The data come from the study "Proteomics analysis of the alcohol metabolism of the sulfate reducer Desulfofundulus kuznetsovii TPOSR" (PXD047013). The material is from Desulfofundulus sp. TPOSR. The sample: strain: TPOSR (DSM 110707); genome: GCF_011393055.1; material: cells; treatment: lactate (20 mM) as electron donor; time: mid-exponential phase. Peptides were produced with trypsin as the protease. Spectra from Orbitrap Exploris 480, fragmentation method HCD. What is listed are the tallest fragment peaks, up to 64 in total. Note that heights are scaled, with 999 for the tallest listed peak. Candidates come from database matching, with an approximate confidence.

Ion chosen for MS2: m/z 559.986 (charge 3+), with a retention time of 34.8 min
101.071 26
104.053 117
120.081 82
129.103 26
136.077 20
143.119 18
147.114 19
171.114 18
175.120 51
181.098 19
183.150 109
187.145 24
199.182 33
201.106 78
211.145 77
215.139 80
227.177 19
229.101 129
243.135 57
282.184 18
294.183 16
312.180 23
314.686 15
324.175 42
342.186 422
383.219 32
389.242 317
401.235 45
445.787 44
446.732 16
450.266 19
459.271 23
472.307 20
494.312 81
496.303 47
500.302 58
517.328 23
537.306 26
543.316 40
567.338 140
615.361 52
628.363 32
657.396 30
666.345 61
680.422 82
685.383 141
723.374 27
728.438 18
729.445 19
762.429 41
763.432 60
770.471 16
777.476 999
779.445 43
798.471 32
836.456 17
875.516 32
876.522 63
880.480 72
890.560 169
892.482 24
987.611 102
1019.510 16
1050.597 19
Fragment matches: 147.114 is y1 +K, 537.306 is y4 +NYL, 666.345 is y5 +E, 779.445 is y6 +L, 880.480 is y7 +T, 1050.597 is y9 +GL, 401.235 is b3 +RLM, 500.302 is b4 +V, 628.363 is b5 +Q, 314.686 is b5++, 685.383 is b6 +G, 798.471 is b7 +L, 450.266 is b8++ +T, 129.103 is y1-H2O, 383.219 is b3-H2O, 472.307 is a4, 770.471 is a7, 101.071 is Imm-Q, 104.053 is Imm-M, 136.077 is Imm-Y
Assignment: RLMVQGLTLENYLK
How sure: firm
Alternative assignments: none
Share of listed intensity explained: 18%
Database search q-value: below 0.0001
Protein match: Trigger factor (tig, A0A1M6IYP4)
Order not shown by the fragments: R1-M3, N11-L13